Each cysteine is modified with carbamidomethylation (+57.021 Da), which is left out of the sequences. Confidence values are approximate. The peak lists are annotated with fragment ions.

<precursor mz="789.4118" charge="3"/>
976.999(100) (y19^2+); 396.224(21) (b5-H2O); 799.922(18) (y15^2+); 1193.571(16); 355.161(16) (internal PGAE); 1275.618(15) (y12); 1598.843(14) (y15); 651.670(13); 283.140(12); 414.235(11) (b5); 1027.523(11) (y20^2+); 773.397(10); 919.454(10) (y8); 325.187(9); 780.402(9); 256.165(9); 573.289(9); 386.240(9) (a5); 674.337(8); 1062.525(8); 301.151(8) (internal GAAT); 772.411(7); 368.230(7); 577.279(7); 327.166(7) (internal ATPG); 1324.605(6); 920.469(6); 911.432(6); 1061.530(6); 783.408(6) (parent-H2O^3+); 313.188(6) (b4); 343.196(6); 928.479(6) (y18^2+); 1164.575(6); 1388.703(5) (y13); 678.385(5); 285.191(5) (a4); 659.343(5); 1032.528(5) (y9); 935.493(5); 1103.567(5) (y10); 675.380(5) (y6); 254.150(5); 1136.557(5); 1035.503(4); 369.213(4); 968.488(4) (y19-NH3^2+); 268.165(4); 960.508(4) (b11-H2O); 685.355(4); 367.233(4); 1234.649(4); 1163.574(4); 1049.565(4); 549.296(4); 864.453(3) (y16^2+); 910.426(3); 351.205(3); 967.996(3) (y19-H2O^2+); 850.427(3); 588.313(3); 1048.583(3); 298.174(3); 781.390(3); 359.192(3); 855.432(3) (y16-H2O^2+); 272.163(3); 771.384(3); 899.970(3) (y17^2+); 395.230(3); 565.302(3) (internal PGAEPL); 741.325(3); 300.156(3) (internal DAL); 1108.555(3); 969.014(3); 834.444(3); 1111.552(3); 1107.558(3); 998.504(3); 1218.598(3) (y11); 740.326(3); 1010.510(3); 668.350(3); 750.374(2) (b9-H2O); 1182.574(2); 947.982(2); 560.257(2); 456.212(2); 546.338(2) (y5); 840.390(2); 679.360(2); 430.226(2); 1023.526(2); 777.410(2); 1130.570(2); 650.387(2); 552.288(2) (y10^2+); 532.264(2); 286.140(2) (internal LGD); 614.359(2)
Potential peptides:
  LGAATPGAEPLLGDALEDESGKVR [99%]
PTMs: none; Elemental formula: C101H168N28O37; Theoretical neutral mass: 2365.2125 Da; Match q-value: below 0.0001; Measured neutral mass: 2365.214 Da
Probable co-eluting peptide: AALMGTDFVTPDDVK [z=2] - b3 256.165, y5 573.289, y6 674.337, y8 920.469, y9 1035.503, y11 1193.571, y12 1324.605

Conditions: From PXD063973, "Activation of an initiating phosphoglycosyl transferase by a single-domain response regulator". The sample originates from Myxococcus xanthus DK 1622. Sample details: strain: DK1622 background; material: cells. Peptides were generated by digestion with trypsin. MS2 spectra: HCD, acquired on Orbitrap Exploris 480.